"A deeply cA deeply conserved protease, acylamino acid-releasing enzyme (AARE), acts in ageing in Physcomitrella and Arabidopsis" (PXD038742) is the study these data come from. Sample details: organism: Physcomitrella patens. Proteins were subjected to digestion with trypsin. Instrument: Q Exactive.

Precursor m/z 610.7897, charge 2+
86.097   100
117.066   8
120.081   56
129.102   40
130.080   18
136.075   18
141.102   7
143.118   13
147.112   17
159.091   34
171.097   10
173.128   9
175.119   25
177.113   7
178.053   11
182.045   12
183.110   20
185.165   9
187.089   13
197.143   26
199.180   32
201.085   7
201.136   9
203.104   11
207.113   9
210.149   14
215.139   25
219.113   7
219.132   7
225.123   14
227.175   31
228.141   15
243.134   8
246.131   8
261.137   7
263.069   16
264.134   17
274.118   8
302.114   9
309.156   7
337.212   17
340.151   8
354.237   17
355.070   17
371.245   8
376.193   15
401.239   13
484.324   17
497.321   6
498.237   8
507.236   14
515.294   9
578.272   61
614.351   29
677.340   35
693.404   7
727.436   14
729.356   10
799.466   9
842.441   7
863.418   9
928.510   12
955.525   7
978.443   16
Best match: ELDWVAMGSGR
Confidence in the match: 0.99
Modifications: none; Chemical formula: C52H81N15O17S; Mass error: -0.6 ppm; Share of listed intensity explained: 34%; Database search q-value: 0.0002; Protein: PROP1-like PPR domain-containing protein (LOC112287335, A0A2K1JZQ0); Position in protein: 140-150; Neutral mass: 1219.565 Da
Assigned peaks: imm. L/I 86.097 | imm. W 159.091 | y1+ 175.119 | a2+ 215.139 | b2-H2O+ 225.123 | b2+ 243.134 | b3-H2O+ 340.151 | y4+ 376.193 | y5+ 507.236 | y6+ 578.272 | y7+ 677.340 | y8+ 863.418 | y9+ 978.443